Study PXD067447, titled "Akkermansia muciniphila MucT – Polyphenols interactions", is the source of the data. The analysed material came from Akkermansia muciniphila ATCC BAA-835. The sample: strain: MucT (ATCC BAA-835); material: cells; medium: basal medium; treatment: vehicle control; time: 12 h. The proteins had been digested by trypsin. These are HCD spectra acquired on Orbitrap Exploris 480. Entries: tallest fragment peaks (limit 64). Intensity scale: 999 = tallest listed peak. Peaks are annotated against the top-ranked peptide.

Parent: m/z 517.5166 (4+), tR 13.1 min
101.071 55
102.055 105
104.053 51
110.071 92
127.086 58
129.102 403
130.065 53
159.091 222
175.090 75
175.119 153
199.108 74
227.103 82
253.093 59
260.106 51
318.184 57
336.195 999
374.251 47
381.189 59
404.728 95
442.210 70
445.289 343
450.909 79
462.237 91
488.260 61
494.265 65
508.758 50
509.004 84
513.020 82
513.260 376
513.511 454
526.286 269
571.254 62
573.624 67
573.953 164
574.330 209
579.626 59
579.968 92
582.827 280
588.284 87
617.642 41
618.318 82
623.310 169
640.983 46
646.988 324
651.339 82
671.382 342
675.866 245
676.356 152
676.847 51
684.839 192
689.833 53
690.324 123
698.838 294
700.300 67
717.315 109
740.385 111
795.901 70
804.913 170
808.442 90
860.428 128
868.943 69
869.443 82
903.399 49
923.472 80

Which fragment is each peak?
| m/z | ion |
|---|---|
| 101.071 | immonium Q |
| 102.055 | immonium E |
| 104.053 | immonium M |
| 110.071 | immonium H |
| 159.091 | immonium W |
| 175.119 | y1 |
| 199.108 | int PE-CO |
| 227.103 | int PE |
| 253.093 | int DH |
| 260.106 | int MQ |
| 336.195 | y6(2+) |
| 374.251 | y3 |
| 381.189 | int KDH |
| 404.728 | y7(2+) |
| 442.210 | b4-NH3 |
| 445.289 | y4 |
| 450.909 | y11(3+) |
| 462.237 | y8(2+) |
| 513.020 | precursor-H2O(4+) |
| 513.260 | precursor-NH3(4+) |
| 513.511 | precursor-NH3(4+) iso1 |
| 526.286 | y9(2+) |
| 571.254 | b5-NH3 |
| 574.330 | y5 |
| 579.626 | y14(3+) |
| 582.827 | y10(2+) |
| 588.284 | b5 |
| 623.310 | y15(3+) |
| 646.988 | y16(3+) |
| 671.382 | y6 |
| 675.866 | y11(2+) |
| 689.833 | b11-H2O(2+) |
| 690.324 | b11-NH3(2+) |
| 698.838 | b11(2+) |
| 700.300 | b6-NH3 |
| 717.315 | b6 |
| 740.385 | y12(2+) |
| 795.901 | y13-H2O(2+) |
| 804.913 | y13(2+) |
| 808.442 | y7 |
| 860.428 | y14-NH3(2+) |
| 868.943 | y14(2+) |
| 869.443 | y14(2+) iso1 |
| 903.399 | b7 |
| 923.472 | y8 |

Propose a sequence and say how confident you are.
{"KAMQEEWLKDHPEAAKR": "confident, 99%"}